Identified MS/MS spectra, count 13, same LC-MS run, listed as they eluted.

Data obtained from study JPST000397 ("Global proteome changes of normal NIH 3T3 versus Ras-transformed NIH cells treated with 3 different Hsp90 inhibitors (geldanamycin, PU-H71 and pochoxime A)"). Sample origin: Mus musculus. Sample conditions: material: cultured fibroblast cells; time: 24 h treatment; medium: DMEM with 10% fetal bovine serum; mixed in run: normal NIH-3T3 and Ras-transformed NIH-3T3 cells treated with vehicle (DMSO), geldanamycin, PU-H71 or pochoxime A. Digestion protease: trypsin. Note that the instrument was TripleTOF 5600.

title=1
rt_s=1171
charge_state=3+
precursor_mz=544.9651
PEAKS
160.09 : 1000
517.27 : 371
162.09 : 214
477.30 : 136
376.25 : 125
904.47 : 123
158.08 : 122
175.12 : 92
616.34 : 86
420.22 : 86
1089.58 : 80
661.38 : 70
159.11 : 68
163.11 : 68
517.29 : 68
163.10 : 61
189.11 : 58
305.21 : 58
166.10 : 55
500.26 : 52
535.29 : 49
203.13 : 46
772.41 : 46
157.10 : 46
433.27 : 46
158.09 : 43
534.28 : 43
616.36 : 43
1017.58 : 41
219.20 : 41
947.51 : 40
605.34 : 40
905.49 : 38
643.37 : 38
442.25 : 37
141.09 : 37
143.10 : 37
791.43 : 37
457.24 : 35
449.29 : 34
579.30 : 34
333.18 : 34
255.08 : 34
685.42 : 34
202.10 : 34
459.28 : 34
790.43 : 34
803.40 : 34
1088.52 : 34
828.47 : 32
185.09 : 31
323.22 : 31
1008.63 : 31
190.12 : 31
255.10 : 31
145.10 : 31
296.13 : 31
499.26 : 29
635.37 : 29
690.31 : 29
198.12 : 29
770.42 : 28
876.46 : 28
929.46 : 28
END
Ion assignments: 517.27 = y5 | 477.30 = b2 | 376.25 = b1 | 904.47 = b6 | 175.12 = y1 | 616.34 = y6 | 420.22 = y4 | 661.38 = b4 | 305.21 = intact tag | 500.26 = y5-NH3 | 772.41 = b5-H2O | 158.09 = y1-NH3 | 643.37 = b4-H2O | 333.18 = y3 | 202.10 = y4-NH3²⁺ | 790.43 = b5 | 499.26 = y5-H2O
Proposed peptide: [+304.2054]-ATPSENLVPSSAR (prob. 0.99)

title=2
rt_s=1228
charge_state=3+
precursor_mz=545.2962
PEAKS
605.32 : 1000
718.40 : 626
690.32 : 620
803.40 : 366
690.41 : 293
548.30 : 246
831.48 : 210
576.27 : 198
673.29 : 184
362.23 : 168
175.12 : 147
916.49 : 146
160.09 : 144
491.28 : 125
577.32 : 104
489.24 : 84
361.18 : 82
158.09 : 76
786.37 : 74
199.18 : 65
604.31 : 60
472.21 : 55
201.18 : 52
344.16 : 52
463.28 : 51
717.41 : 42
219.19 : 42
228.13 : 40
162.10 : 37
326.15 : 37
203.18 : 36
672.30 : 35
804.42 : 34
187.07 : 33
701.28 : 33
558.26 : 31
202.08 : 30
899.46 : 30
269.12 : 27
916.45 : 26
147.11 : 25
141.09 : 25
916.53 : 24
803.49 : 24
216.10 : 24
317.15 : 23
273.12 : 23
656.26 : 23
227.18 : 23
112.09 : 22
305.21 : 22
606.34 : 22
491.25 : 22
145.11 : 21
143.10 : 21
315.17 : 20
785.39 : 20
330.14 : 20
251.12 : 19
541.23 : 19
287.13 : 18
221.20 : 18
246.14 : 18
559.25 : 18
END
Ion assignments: 605.32 = b4 | 718.40 = b5 | 690.32 = y6 | 803.40 = y7 | 690.41 = a5 | 548.30 = b3 | 831.48 = b6 | 576.27 = y5 | 673.29 = y6-NH3 | 362.23 = b1 | 175.12 = y1 | 916.49 = y8 | 491.28 = b2 | 577.32 = a4 | 489.24 = y4 | 361.18 = y3 | 158.09 = y1-NH3 | 786.37 = y7-NH3 | 472.21 = y4-NH3 | 344.16 = y3-NH3 | 463.28 = a2 | 228.13 = IN internal | 672.30 = y6-H2O | 187.07 = EG internal | 558.26 = y5-H2O | 202.08 = NS internal | 899.46 = y8-NH3 | 216.10 = SQ internal | 273.12 = SQG internal | 112.09 = R-NH3 immonium | 315.17 = INS internal | 785.39 = y7-H2O | 287.13 = y2-NH3 | 559.25 = y5-NH3
Proposed peptide: [+304.2054]-GEGGILINSQGER (prob. 0.99)

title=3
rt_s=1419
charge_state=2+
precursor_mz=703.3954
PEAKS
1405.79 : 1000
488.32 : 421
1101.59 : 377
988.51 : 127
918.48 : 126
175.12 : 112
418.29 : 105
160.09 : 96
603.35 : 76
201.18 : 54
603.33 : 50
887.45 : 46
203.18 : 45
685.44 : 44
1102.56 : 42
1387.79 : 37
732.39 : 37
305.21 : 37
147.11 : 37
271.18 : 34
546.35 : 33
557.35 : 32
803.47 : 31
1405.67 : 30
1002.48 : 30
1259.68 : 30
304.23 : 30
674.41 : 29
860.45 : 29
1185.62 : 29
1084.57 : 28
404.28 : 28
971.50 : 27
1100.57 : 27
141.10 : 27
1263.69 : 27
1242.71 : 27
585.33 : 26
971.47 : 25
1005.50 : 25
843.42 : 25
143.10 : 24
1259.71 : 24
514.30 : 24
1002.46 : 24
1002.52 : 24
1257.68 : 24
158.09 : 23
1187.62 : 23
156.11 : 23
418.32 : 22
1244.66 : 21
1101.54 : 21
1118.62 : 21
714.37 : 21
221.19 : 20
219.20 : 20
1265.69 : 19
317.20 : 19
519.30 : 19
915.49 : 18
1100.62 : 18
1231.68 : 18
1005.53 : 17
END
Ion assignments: 1405.79 = prec | 488.32 = y4 | 1101.59 = b7-NH3 | 988.51 = y8 | 918.48 = b5 | 175.12 = y1 | 418.29 = b1 | 305.21 = intact tag | 271.18 = y2-NH3 | 546.35 = b2 | 860.45 = y7 | 1100.57 = b7-H2O | 585.33 = y5-NH3 | 971.47 = y8-NH3 | 1005.50 = b6 | 843.42 = y7-NH3 | 158.09 = y1-NH3 | 1118.62 = b7 | 714.37 = y6-NH3 | 1231.68 = b8
Proposed peptide: [+304.2054]-LQEENSILR (prob. 0.90); [+304.2054]-LQEQVTDLR (prob. 0.05)
The fragments do not clearly separate these candidates.

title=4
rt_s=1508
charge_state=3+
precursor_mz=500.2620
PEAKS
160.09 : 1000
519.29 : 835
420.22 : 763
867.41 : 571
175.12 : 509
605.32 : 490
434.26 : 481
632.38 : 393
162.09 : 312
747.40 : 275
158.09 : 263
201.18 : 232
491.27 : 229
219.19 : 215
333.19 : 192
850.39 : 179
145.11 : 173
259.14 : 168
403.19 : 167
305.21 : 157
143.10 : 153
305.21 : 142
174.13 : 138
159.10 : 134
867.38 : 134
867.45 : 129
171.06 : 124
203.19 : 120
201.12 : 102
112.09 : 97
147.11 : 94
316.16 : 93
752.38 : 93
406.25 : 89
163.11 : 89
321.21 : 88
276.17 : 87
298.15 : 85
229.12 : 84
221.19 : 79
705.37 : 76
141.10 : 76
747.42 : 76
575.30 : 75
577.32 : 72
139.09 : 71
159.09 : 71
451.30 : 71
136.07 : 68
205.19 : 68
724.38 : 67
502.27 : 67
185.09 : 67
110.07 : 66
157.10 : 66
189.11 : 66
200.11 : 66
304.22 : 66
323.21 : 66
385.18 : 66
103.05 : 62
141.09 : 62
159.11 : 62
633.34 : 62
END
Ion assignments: 519.29 = y5 | 420.22 = y4 | 867.41 = b5 | 175.12 = y1 | 605.32 = b3 | 434.26 = b1 | 632.38 = y6 | 747.40 = y7 | 158.09 = y1-NH3 | 491.27 = b2 | 333.19 = y3 | 850.39 = b5-NH3 | 259.14 = y2-NH3 | 403.19 = y4-NH3 | 305.21 = intact tag | 112.09 = R-NH3 immonium | 316.16 = y3-NH3 | 752.38 = b4 | 406.25 = a1 | 276.17 = y2 | 577.32 = a3
Proposed peptide: [+304.2054]-EGNFDIVSGTR (prob. 0.99)

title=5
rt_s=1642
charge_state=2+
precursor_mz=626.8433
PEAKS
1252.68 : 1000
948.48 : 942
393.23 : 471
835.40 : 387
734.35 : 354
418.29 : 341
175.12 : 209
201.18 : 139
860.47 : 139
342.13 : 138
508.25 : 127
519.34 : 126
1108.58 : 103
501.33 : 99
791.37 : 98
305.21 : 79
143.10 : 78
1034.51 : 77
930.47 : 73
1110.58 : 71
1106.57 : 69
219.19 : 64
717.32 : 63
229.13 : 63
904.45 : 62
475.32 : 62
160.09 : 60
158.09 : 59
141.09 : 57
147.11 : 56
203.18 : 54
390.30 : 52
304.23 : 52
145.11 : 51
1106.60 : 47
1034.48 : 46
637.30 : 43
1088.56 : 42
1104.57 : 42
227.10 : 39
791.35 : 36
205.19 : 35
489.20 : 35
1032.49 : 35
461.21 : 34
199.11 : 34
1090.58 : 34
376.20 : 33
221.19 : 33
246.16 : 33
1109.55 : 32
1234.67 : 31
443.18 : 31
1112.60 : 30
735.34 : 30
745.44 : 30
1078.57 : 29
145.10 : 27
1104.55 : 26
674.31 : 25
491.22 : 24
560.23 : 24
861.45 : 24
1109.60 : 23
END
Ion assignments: 1252.68 = prec | 393.23 = y3 | 835.40 = y7 | 734.35 = y6 | 418.29 = b1 | 175.12 = y1 | 860.47 = b5 | 342.13 = PED internal | 508.25 = y4 | 519.34 = b2 | 501.33 = b2-H2O | 305.21 = intact tag | 717.32 = y6-NH3 | 229.13 = y2-NH3 | 158.09 = y1-NH3 | 637.30 = y5 | 489.20 = PEDF internal | 376.20 = y3-NH3 | 246.16 = y2 | 443.18 = TPED internal | 745.44 = b4 | 1078.57 = b7 | 491.22 = y4-NH3 | 560.23 = PEDFA internal
Proposed peptide: [+304.2054]-LTPEDFAR (prob. 0.99)

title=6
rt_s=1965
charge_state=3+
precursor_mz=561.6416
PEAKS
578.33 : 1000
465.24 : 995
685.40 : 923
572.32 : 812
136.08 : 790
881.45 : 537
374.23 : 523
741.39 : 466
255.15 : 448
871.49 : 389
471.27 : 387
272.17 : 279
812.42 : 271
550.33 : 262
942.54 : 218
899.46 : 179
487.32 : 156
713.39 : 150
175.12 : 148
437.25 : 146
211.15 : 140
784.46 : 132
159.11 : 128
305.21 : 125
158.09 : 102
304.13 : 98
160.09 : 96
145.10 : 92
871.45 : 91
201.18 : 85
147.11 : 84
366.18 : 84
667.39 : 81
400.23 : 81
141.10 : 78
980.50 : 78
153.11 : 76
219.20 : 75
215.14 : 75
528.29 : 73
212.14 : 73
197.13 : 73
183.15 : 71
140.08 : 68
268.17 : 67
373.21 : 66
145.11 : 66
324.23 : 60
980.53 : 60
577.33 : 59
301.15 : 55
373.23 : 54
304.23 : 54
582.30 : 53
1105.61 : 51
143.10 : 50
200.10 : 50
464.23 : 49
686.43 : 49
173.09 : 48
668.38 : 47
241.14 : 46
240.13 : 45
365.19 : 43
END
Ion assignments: 578.33 = b2 | 465.24 = b1 | 685.40 = y6 | 572.32 = y5 | 136.08 = Y immonium | 881.45 = b5-H2O | 741.39 = b3 | 255.15 = y2-NH3 | 871.49 = y8 | 471.27 = y4 | 272.17 = y2 | 812.42 = b4 | 550.33 = a2 | 942.54 = y9 | 899.46 = b5 | 713.39 = a3 | 175.12 = y1 | 437.25 = a1 | 784.46 = y7 | 305.21 = intact tag | 158.09 = y1-NH3 | 145.10 = TA-CO internal | 667.39 = y6-H2O | 400.23 = y3 | 215.14 = LT internal | 980.53 = b6-H2O | 301.15 = TAQ internal | 1105.61 = y10 | 200.10 = AQ internal | 173.09 = TA internal | 668.38 = y6-NH3
Proposed peptide: [+304.2054]-C[+57.0215]LYASVLTAQPR (prob. 0.99)

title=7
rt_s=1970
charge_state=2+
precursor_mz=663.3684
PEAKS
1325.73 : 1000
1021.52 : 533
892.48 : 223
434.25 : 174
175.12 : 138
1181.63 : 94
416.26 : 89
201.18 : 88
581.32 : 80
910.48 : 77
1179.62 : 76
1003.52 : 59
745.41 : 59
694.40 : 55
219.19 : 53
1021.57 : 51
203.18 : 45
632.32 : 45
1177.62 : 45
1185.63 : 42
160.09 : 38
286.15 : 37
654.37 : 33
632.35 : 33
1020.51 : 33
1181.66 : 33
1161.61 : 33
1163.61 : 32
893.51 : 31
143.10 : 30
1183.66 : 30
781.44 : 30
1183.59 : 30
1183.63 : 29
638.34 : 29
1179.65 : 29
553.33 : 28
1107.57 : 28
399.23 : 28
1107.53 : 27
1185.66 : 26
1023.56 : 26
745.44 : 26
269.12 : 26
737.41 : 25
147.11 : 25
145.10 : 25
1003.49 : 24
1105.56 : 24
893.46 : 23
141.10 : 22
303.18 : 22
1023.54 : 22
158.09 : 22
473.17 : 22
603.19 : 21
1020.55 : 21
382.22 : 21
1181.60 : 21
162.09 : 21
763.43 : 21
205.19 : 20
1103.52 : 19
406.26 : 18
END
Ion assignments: 1325.73 = prec | 892.48 = y7 | 434.25 = b1 | 175.12 = y1 | 416.26 = y3 | 581.32 = b2 | 910.48 = b5 | 745.41 = y6 | 694.40 = b3 | 632.32 = y5 | 286.15 = y2-NH3 | 654.37 = prec-H2O²⁺ | 781.44 = b4 | 553.33 = a2 | 399.23 = y3-NH3 | 1023.56 = b6 | 158.09 = y1-NH3 | 763.43 = b4-H2O | 406.26 = a1
Proposed peptide: [+304.2054]-EFLSELQR (prob. 0.99)

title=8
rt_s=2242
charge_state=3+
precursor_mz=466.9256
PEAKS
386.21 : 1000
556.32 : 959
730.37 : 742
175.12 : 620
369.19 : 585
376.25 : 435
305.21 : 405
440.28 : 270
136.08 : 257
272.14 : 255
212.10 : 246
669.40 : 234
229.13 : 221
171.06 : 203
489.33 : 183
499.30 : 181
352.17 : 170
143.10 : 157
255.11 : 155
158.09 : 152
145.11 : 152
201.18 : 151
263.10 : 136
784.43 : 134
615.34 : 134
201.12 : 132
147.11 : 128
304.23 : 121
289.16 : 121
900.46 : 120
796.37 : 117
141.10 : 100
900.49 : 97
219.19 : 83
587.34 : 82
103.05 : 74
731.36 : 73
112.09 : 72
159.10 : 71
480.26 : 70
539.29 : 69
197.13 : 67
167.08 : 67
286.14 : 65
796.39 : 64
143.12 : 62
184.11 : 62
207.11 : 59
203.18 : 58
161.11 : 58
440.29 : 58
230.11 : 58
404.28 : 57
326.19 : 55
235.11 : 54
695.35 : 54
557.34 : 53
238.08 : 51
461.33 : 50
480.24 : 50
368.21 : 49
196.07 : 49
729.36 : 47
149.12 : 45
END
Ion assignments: 386.21 = y3 | 556.32 = y5 | 730.37 = b3 | 175.12 = y1 | 369.19 = y3-NH3 | 440.28 = a1 | 136.08 = Y immonium | 272.14 = y2-NH3 | 212.10 = PN internal | 669.40 = y6 | 499.30 = y4 | 158.09 = y1-NH3 | 263.10 = FD internal | 784.43 = y7 | 615.34 = b2 | 289.16 = y2 | 587.34 = a2 | 112.09 = R-NH3 immonium | 539.29 = y5-NH3 | 286.14 = DLG internal | 184.11 = PN-CO internal | 235.11 = FD-CO internal | 368.21 = y3-H2O
Proposed peptide: [+304.2054]-YFDLGLPNR (prob. 0.99)

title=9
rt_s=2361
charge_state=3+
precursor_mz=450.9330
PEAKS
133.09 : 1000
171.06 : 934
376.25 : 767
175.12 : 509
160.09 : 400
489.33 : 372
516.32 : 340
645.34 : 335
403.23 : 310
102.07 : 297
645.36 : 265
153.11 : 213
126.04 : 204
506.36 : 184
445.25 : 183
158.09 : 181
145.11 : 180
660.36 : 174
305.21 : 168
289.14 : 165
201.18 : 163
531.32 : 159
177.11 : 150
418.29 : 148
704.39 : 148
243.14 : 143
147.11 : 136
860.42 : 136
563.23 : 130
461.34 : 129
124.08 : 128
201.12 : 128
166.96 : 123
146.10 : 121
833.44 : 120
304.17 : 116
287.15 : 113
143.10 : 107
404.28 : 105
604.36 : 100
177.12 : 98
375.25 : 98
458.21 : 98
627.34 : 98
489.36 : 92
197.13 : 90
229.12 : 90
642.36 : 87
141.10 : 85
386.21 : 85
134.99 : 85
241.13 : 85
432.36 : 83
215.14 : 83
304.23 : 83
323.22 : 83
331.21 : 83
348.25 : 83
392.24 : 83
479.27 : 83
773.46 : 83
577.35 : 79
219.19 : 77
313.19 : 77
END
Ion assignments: 175.12 = y1 | 445.25 = prec-NH3³⁺ | 660.36 = y6 | 305.21 = intact tag | 531.32 = y5 | 642.36 = y6-H2O | 331.21 = y3 | 392.24 = b1 | 479.27 = b2 | 773.46 = y7
Proposed peptide: [+304.2054]-SSVLESLVGR (prob. 0.90)

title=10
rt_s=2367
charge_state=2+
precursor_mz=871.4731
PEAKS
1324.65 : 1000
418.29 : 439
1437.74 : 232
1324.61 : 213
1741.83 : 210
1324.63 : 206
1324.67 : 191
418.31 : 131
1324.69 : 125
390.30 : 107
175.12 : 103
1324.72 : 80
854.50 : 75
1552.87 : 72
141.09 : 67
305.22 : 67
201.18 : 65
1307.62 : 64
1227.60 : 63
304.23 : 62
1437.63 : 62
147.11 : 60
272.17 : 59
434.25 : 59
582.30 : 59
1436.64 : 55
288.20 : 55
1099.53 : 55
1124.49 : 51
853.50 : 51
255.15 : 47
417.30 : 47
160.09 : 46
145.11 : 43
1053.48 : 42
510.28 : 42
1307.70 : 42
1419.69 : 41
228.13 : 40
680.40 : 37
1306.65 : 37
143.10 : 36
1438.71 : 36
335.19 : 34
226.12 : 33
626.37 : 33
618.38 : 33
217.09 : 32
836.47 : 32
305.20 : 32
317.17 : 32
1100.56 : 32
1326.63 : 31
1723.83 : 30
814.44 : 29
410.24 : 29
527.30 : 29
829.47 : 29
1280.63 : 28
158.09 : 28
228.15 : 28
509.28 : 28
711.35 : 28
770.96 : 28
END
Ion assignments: 1324.65 = y11 | 418.29 = b1 | 390.30 = a1 | 175.12 = y1 | 1307.62 = y11-NH3 | 1227.60 = y10 | 272.17 = y2 | 582.30 = y4 | 1099.53 = y9 | 1307.70 = b9 | 1306.65 = y11-H2O | 626.37 = b3-NH3 | 158.09 = y1-NH3 | 711.35 = y5
Proposed peptide: [+304.2054]-IPQSTLSEFYPR (prob. 0.99)

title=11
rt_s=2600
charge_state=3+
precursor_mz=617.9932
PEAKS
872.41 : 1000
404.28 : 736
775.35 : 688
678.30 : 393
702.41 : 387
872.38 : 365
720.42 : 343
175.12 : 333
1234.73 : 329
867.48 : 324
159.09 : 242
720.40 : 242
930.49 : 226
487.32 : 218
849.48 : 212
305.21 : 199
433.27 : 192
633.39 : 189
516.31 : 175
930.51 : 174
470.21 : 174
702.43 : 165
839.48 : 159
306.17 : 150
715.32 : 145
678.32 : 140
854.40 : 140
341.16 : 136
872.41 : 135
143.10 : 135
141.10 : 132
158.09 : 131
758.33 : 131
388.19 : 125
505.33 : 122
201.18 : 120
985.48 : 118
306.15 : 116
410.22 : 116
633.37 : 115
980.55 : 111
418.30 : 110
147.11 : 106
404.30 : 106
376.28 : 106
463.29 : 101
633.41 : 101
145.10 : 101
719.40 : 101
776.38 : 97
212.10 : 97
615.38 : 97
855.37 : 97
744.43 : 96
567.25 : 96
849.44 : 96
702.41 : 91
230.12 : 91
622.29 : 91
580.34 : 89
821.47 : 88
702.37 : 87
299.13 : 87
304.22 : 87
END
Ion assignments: 404.28 = b1 | 775.35 = y6 | 678.30 = y5 | 702.41 = b4-H2O | 720.42 = b4 | 175.12 = y1 | 867.48 = b5 | 159.09 = W immonium | 487.32 = b2-H2O | 849.48 = b5-H2O | 305.21 = intact tag | 633.39 = b3 | 854.40 = y7-H2O | 341.16 = PGW internal | 872.41 = y7 | 158.09 = y1-NH3 | 758.33 = y6-NH3 | 388.19 = y6²⁺ | 505.33 = b2 | 985.48 = y8 | 980.55 = b6 | 615.38 = b3-H2O | 855.37 = y7-NH3 | 567.25 = PPGWE internal
Proposed peptide: [+304.2054]-VTQSFLPPGWEMR (prob. 0.99)

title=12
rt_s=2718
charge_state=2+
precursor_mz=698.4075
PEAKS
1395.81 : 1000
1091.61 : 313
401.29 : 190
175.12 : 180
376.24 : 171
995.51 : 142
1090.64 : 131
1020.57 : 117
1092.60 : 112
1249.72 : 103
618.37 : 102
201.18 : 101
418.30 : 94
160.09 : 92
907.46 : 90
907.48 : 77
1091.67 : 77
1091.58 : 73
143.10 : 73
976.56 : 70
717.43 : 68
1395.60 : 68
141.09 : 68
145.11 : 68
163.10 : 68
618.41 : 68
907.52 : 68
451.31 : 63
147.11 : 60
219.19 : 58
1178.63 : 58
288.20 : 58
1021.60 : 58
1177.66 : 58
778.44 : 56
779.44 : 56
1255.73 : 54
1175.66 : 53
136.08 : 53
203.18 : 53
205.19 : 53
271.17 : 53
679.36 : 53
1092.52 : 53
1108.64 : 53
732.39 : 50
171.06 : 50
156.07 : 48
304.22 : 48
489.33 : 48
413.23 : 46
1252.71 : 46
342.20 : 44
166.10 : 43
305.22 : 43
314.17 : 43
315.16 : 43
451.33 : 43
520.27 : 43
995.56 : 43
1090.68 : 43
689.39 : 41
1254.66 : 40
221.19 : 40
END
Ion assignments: 1395.81 = prec | 401.29 = y3 | 175.12 = y1 | 376.24 = b1 | 995.51 = b6 | 1020.57 = y8 | 618.37 = b3 | 907.48 = y7 | 717.43 = b4 | 288.20 = y2 | 778.44 = y6 | 779.44 = y6 iso1 | 136.08 = Y immonium | 271.17 = y2-NH3 | 679.36 = y5 | 1108.64 = b7 | 489.33 = b2
Proposed peptide: [+304.2054]-ALEVYDLIR (prob. 0.99)

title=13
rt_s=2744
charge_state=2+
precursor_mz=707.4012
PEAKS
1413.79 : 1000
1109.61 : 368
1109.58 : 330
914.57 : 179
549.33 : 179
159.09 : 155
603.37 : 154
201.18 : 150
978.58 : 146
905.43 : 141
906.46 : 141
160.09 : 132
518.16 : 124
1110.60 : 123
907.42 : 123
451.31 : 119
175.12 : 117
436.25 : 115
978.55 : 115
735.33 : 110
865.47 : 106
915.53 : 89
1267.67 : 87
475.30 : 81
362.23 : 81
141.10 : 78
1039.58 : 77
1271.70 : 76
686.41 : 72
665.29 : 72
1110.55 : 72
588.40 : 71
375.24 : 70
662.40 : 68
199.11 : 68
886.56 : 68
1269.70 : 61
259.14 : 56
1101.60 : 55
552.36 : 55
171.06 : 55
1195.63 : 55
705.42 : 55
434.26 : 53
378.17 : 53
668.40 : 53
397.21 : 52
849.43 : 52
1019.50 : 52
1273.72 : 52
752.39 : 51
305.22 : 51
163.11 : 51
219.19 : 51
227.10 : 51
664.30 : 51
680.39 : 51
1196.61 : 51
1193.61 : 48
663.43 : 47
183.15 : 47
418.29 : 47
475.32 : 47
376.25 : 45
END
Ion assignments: 549.33 = b2 | 978.58 = y8 | 175.12 = y1 | 436.25 = b1 | 865.47 = y7 | 1039.58 = b6 | 375.24 = y3 | 259.14 = y2-NH3 | 752.39 = y6
Proposed peptide: [+304.2054]-MLLFTEVTR (prob. 0.90)